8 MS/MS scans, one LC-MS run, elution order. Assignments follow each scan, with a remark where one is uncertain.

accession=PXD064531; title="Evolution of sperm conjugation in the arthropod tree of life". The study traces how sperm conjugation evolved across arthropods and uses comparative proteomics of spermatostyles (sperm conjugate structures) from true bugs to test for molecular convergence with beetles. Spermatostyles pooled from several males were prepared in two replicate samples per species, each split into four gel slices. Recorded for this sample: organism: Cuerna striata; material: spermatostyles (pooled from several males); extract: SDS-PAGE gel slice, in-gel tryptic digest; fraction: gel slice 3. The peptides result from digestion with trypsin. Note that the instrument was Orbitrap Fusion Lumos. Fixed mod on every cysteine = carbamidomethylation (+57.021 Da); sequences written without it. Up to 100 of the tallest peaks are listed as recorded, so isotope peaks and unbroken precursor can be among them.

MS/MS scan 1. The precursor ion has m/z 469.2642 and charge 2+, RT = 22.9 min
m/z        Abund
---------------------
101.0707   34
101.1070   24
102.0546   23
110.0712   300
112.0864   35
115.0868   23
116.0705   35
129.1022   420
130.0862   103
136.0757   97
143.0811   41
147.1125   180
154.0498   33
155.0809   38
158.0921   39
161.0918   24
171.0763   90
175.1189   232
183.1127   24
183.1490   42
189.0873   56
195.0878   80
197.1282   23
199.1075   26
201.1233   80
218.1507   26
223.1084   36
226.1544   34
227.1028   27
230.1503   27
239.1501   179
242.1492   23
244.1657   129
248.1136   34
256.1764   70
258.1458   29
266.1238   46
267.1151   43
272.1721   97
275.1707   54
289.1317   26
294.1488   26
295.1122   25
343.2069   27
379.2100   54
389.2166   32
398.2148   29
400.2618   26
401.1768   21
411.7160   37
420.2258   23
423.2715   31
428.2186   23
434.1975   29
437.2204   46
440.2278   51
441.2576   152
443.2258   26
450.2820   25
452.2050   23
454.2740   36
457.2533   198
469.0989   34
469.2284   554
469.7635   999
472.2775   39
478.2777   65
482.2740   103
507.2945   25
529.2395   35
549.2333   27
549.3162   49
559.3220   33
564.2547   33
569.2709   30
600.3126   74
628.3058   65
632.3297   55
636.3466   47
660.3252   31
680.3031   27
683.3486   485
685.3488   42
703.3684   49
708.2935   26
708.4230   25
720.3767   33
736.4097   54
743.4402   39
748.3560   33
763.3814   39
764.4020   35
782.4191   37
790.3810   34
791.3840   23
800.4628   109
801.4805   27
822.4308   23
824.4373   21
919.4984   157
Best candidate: unassigned
Part of the spectrum fits: VRPEPGQR, 2+, precursor 469.76. Ions: y1 175.1189, b2 256.1764, y4 457.2533, b4 482.2740, b6 636.3466, y6 683.3486, b7 764.4020

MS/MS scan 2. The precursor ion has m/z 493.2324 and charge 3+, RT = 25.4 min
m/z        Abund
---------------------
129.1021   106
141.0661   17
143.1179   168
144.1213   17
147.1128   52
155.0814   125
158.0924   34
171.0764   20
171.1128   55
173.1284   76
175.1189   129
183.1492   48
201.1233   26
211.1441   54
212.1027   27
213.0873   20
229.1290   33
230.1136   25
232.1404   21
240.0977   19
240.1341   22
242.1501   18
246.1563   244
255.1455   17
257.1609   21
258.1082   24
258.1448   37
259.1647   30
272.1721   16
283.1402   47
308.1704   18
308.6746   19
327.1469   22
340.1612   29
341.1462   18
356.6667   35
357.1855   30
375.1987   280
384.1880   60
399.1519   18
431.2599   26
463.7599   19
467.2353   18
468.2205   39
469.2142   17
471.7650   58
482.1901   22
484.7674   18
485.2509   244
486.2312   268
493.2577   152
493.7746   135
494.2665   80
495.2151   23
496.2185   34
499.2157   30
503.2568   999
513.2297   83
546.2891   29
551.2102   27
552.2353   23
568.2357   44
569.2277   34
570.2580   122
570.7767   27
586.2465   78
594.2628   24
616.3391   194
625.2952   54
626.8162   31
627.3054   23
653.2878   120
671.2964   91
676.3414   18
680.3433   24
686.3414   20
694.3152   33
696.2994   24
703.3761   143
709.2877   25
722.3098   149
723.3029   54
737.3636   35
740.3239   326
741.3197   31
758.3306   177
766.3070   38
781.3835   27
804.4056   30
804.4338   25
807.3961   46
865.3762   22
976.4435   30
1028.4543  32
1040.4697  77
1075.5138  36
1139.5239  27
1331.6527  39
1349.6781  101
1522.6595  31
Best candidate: none found

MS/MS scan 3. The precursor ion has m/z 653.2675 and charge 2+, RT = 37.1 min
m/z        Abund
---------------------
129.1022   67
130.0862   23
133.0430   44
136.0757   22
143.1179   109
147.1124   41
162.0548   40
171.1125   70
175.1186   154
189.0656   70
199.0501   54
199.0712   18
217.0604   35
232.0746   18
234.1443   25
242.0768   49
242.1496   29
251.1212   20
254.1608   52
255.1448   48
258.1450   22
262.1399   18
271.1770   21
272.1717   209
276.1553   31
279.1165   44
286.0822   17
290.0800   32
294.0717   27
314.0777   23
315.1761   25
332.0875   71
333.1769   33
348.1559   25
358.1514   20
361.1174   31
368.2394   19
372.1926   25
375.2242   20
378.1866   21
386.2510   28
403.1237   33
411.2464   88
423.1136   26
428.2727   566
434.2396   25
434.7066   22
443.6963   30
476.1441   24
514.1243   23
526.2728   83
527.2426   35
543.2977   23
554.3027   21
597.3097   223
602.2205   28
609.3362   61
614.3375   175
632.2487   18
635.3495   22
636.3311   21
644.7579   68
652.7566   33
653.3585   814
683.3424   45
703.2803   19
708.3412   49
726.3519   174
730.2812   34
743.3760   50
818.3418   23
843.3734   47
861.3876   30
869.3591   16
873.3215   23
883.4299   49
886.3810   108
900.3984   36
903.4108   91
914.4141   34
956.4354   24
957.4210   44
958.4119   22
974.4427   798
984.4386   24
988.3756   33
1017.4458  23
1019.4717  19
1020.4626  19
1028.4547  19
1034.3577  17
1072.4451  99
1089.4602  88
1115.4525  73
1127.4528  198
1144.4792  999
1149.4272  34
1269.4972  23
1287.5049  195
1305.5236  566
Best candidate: no peptide assigned

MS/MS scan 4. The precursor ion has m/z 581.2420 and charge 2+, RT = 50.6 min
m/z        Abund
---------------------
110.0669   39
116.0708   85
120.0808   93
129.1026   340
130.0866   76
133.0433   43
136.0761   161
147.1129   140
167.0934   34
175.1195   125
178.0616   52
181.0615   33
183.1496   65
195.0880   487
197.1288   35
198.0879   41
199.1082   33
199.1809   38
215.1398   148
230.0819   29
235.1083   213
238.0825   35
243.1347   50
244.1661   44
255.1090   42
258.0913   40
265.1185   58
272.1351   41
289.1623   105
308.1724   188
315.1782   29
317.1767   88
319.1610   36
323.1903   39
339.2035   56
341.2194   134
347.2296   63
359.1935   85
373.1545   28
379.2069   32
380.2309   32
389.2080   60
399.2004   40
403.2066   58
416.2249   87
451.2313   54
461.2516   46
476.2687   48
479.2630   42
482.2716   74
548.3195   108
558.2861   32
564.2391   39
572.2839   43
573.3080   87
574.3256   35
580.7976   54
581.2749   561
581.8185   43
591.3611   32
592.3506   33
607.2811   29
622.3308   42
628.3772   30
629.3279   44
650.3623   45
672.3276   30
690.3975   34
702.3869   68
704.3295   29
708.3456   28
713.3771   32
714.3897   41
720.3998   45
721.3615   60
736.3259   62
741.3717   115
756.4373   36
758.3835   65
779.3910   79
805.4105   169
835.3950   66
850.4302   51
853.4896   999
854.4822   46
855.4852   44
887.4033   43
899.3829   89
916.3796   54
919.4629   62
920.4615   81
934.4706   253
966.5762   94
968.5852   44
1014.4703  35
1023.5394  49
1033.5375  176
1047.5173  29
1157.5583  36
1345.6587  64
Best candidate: no confident match
Part of the spectrum fits: GHIPQLVPSGR, 2+, precursor 580.83. Ions: y1 175.1195, b2 195.0880, b3 308.1724, y4 416.2249, y6 628.3772, y7 756.4373, y8 853.4896, y9 966.5762

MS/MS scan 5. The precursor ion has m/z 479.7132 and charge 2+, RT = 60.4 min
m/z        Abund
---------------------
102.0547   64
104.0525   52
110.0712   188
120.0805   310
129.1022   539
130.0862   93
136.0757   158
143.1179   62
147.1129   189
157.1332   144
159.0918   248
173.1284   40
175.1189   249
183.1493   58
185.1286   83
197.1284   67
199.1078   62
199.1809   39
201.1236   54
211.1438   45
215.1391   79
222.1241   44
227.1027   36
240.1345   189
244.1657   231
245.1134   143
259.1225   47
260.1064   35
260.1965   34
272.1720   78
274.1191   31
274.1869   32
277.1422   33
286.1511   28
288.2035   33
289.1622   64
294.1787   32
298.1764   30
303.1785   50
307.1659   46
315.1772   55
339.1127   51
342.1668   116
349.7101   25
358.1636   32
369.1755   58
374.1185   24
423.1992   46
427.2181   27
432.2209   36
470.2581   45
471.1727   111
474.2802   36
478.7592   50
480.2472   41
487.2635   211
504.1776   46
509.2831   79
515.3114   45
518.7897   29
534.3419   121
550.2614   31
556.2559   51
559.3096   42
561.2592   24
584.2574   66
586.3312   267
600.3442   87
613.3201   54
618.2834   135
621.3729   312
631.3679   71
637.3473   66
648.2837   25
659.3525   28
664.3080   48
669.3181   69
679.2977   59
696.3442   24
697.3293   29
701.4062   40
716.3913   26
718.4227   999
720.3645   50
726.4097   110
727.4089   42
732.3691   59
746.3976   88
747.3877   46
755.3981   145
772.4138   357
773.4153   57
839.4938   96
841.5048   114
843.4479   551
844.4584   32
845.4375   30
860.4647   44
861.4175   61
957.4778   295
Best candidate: MQDEIPPE
Confidence: 0.40
Peaks accounted for:
102.0547: imm. E
104.0525: imm. M
227.1027: y2-H2O
245.1134: y2
260.1064: b2
342.1668: y3
504.1776: b4

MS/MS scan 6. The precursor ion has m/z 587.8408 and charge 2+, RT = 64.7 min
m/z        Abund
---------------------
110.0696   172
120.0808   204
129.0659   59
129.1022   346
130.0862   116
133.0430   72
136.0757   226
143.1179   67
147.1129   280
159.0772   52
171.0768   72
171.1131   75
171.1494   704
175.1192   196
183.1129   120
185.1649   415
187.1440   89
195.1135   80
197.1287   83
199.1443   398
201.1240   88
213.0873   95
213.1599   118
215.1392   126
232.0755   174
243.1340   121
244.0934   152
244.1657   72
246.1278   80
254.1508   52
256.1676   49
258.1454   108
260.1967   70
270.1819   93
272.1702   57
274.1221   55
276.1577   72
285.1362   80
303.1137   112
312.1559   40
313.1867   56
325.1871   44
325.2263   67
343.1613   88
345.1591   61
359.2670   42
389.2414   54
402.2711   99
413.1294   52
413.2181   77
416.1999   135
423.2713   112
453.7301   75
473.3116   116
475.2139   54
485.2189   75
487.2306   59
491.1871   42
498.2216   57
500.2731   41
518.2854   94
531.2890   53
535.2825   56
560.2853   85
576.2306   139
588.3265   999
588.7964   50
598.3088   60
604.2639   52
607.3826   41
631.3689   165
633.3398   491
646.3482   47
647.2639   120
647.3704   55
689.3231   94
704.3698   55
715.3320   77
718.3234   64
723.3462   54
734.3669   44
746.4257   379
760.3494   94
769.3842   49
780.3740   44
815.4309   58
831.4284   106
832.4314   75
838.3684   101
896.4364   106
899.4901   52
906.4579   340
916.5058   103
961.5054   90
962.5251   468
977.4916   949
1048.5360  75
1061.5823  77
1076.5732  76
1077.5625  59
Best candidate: unassigned
Part of the spectrum fits: VVACICAALAK, 2+, precursor 588.32. Ions: y1 147.1129, b2 199.1443, b3 270.1819, y4 402.2711, y5 473.3116, y6 633.3398, y7 746.4257, y8 906.4579, y9 977.4916

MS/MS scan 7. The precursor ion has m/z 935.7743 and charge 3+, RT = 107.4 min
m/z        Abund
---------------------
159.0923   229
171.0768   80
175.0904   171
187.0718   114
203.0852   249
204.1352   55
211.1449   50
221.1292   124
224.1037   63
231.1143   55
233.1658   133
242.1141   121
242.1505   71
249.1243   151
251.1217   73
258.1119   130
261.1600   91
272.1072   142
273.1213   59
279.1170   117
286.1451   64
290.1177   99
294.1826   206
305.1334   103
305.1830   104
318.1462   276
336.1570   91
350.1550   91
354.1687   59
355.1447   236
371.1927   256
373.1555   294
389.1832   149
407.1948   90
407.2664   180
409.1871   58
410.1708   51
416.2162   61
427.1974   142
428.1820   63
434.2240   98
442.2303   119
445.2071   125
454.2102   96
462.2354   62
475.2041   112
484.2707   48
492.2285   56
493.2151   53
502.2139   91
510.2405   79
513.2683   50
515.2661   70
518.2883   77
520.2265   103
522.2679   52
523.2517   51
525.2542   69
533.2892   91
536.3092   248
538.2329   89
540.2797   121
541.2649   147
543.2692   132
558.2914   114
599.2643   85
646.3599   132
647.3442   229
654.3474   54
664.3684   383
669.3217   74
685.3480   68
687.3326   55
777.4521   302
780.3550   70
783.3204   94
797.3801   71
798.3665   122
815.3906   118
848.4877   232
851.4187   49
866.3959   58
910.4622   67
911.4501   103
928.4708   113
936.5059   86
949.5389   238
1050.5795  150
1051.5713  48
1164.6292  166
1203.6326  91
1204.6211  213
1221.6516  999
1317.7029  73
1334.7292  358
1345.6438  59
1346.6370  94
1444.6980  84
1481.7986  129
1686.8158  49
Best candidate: no peptide assigned

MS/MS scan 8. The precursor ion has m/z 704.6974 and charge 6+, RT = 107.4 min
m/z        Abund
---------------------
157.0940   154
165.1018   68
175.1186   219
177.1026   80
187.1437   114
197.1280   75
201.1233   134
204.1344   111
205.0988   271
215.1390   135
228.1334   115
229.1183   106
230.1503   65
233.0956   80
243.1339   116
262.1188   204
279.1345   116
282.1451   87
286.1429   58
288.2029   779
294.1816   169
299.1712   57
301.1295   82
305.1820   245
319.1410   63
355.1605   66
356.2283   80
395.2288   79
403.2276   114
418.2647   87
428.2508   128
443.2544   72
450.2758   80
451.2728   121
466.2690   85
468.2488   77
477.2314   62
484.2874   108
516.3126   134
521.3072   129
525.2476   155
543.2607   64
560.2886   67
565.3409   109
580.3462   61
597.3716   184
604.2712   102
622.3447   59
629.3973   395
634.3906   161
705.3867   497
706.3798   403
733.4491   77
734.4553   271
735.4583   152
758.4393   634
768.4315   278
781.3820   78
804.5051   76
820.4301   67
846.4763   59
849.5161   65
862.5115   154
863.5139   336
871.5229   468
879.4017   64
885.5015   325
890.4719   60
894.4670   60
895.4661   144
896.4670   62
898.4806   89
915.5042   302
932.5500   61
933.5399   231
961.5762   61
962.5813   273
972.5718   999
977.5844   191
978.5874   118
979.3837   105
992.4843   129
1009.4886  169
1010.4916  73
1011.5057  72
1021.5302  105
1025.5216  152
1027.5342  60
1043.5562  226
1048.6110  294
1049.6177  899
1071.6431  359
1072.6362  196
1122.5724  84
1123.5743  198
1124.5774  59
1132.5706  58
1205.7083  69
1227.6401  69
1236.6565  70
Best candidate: no reliable match